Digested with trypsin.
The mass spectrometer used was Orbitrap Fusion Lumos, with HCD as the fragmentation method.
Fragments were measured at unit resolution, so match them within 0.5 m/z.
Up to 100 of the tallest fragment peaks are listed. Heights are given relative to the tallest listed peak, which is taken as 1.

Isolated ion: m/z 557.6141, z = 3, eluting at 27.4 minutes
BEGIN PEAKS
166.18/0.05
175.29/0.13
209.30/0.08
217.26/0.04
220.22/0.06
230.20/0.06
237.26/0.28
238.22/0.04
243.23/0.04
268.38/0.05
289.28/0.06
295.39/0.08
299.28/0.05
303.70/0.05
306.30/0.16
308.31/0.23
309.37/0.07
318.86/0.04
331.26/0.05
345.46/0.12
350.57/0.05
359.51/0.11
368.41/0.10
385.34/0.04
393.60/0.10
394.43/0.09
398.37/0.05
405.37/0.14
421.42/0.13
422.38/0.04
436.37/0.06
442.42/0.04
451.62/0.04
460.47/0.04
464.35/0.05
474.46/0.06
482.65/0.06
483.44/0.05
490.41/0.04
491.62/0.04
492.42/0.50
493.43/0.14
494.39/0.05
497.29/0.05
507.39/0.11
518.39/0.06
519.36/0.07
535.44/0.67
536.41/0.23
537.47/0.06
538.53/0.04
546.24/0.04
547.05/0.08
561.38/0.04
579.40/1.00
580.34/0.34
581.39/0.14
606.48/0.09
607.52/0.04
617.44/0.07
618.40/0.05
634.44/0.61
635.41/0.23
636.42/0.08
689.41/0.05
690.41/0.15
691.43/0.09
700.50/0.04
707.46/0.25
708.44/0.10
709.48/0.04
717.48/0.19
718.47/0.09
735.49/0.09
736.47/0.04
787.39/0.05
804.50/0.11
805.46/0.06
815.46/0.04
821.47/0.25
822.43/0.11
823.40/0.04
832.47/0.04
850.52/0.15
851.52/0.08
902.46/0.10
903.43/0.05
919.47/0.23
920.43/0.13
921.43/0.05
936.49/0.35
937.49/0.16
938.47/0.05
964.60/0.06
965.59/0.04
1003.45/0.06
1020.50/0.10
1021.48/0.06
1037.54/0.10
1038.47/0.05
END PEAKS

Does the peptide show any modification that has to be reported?
Nope.

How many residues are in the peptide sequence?
Residue count: 15.

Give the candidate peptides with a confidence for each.
1. VHALNVTDNQSSVMR 99%

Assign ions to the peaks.
175.29: y1
209.30: a2
237.26: b2
289.28: y2-NH3
306.30: y2
308.31: b3
359.51: b7-H2O++
368.41: b7++
405.37: y3
421.42: b4
422.38: b4 isotope
492.42: y4
493.43: y4 isotope
507.39: a5
518.39: b5-NH3
535.44: b5
536.41: b5 isotope
547.05: b10++
561.38: y5-H2O
579.40: y5
580.34: y5 isotope
606.48: a6
634.44: b6
635.41: b6 isotope
690.41: y6-NH3
691.43: y6-NH3 isotope
707.46: y6
708.44: y6 isotope
717.48: b7-H2O
718.47: b7-H2O isotope
735.49: b7
736.47: b7 isotope
804.50: y7-NH3
805.46: y7-NH3 isotope
821.47: y7
822.43: y7 isotope
850.52: b8
851.52: b8 isotope
919.47: y8-NH3
920.43: y8-NH3 isotope
936.49: y8
937.49: y8 isotope
964.60: b9
965.59: b9 isotope
1037.54: y9
1038.47: y9 isotope

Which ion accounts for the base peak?
The peak at m/z 579.40 is the ion y5, which here means the last 5 residues (SSVMR), charge 1+.